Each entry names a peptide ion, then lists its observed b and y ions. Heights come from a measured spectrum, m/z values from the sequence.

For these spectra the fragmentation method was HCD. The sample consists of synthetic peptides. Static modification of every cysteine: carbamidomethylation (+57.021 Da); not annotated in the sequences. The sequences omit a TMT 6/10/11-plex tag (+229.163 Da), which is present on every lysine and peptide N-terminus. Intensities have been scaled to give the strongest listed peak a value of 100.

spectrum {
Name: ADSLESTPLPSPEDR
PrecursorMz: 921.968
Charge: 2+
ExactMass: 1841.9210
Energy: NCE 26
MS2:
175.119:98 [y1],
290.146:32 [y2],
301.207:23 [b1],
416.234:100 [b2],
503.266:17 [b3],
516.241:19 [y4],
603.273:5 [y5],
616.350:20 [b4],
700.326:49 [y6],
745.393:48 [b5],
813.410:4 [y7],
832.425:23 [b6],
910.463:58 [y8],
933.473:52 [b7],
1011.511:15 [y9],
1030.525:2 [b8],
1098.543:34 [y10],
1143.609:52 [b9],
1227.585:16 [y11],
1327.694:12 [b11],
1340.669:5 [y12],
1427.701:44 [y13],
1542.728:11 [y14],
1668.817:23 [b14]
}

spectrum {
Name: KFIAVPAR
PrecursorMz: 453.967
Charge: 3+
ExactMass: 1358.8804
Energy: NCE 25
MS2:
175.119:72 [y1],
294.218:27 [b1 2+],
343.209:8 [y3],
367.752:26 [b2 2+],
424.294:45 [b3 2+],
442.277:6 [y4],
459.812:47 [b4 2+],
509.347:100 [b5 2+],
513.314:29 [y5],
557.873:5 [b6 2+],
587.428:1 [b1],
593.392:56 [b7 2+],
626.398:10 [y6],
773.467:14 [y7],
847.581:1 [b3],
918.618:2 [b4],
1017.686:4 [b5]
}

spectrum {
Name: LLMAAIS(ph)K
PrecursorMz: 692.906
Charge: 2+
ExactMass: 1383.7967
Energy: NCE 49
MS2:
343.254:100 [b1],
376.276:40 [y1],
456.338:64 [b2],
587.379:39 [b3],
658.416:22 [b4],
729.453:12 [b5]
}

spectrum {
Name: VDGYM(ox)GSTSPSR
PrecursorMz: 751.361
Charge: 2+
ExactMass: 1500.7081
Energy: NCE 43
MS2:
175.119:60 [y1],
262.151:4 [y2],
329.239:51 [b1],
359.204:53 [y3],
444.266:100 [b2],
446.236:38 [y4],
501.287:37 [b3],
547.283:14 [y5],
634.315:6 [y6],
664.350:36 [b4],
691.337:20 [y7],
811.386:2 [b5],
868.407:2 [b6],
955.439:1 [b7]
}

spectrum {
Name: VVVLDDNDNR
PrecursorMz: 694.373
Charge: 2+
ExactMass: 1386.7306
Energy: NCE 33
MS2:
175.119:15 [y1],
289.162:100 [y2],
329.239:44 [b1],
404.189:2 [y3],
428.307:34 [b2],
518.232:38 [y4],
527.375:32 [b3],
633.259:32 [y5],
640.460:16 [b4],
748.286:6 [y6],
755.486:26 [b5],
861.370:10 [y7],
870.513:22 [b6],
960.438:12 [y8],
984.556:3 [b7],
1059.506:21 [y9],
1099.583:23 [b8],
1213.626:4 [b9]
}

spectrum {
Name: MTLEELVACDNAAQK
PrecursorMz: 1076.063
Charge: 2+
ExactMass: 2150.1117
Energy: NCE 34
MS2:
361.211:49 [b1],
376.276:64 [y1],
462.258:48 [b2],
504.334:46 [y2],
646.409:16 [y4],
704.385:52 [b4],
760.451:65 [y5],
833.428:100 [b5],
875.478:20 [y6],
946.512:99 [b6],
1035.509:32 [y7],
1045.580:77 [b7],
1106.546:75 [y8],
1116.617:35 [b8],
1205.615:34 [y9],
1318.699:16 [y10],
1391.675:27 [b10],
1447.741:16 [y11],
1576.784:16 [y12]
}